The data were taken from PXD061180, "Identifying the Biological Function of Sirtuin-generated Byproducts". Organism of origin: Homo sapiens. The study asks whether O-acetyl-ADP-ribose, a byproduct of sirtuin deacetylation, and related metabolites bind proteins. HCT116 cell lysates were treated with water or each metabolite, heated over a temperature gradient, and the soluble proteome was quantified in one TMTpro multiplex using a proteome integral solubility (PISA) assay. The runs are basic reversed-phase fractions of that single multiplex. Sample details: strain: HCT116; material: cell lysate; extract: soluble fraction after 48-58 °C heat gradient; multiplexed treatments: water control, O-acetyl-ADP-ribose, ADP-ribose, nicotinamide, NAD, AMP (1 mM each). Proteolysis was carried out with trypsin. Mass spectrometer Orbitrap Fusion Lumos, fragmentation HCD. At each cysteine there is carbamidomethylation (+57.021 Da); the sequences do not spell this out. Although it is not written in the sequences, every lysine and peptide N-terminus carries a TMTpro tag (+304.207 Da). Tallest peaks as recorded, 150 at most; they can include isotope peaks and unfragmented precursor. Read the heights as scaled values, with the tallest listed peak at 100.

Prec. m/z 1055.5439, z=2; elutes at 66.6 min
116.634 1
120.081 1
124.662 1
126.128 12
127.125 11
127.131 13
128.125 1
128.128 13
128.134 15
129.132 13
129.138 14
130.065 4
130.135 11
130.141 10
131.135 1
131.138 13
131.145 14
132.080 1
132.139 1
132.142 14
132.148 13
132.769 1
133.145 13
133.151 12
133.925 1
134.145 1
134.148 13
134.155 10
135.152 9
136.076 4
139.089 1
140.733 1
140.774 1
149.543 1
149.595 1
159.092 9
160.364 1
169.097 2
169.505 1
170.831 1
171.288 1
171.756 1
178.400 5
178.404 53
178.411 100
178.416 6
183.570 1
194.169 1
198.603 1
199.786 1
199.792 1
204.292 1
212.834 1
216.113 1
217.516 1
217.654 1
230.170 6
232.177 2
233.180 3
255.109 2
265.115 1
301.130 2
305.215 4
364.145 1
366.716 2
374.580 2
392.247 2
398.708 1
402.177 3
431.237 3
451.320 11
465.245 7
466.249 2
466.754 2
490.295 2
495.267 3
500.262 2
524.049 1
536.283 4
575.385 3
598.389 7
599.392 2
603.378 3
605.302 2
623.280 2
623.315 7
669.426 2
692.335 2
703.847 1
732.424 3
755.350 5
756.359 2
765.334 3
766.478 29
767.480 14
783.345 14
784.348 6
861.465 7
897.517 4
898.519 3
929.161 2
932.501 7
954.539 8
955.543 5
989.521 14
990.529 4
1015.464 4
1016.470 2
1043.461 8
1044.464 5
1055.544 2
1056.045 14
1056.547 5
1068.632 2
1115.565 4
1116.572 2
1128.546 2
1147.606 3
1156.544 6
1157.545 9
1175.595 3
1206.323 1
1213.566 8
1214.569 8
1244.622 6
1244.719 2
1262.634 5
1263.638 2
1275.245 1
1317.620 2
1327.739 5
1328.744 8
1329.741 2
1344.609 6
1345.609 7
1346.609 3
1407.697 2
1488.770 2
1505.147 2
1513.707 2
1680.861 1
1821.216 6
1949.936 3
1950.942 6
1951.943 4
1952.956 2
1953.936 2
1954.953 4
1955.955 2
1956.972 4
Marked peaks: 120.081 [F immonium], 126.128 [reporter], 127.125 [reporter], 127.131 [reporter], 128.125 [reporter], 128.128 [reporter], 128.134 [reporter], 129.132 [reporter], 129.138 [reporter], 130.135 [reporter], 130.141 [reporter], 131.135 [reporter], 131.138 [reporter], 131.145 [reporter], 132.139 [reporter], 132.142 [reporter], 132.148 [reporter], 133.145 [reporter], 133.151 [reporter], 134.145 [reporter], 134.148 [reporter], 134.155 [reporter], 135.152 [reporter], 136.076 [Y immonium], 305.215 [intact tag], 451.320 [y1], 465.245 [b1], 466.249 [b1 iso1], 536.283 [b2], 598.389 [y2], 599.392 [y2 iso1], 605.302 [b3-H2O], 623.315 [b3], 669.426 [y3], 755.350 [a4], 756.359 [a4 iso1], 765.334 [b4-H2O], 766.478 [y4], 767.480 [y4 iso1], 783.345 [b4], 784.348 [b4 iso1], 897.517 [y5], 898.519 [y5 iso1], 954.539 [y6], 955.543 [y6 iso1], 1015.464 [a6], 1016.470 [a6 iso1], 1043.461 [b6], 1044.464 [b6 iso1], 1055.544 [precursor++], 1128.546 [a7], 1156.544 [b7], 1157.545 [b7 iso1], 1213.566 [b8], 1214.569 [b8 iso1], 1327.739 [y9], 1328.744 [y9 iso1], 1329.741 [y9 iso2], 1344.609 [b9], 1345.609 [b9 iso1], 1346.609 [b9 iso2]
Leading candidate: CASCPYLGMPAFK
Conf.: high, 99%
Modified residues: only the fixed ones; Theoretical neutral mass: 2109.0707 Da; Mass error: +1.2 ppm; Matched intensity: 54%; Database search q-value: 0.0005; Protein: Anamorsin (CIAPIN1, Q6FI81); Species: Homo sapiens; Observed mass: 2109.073 Da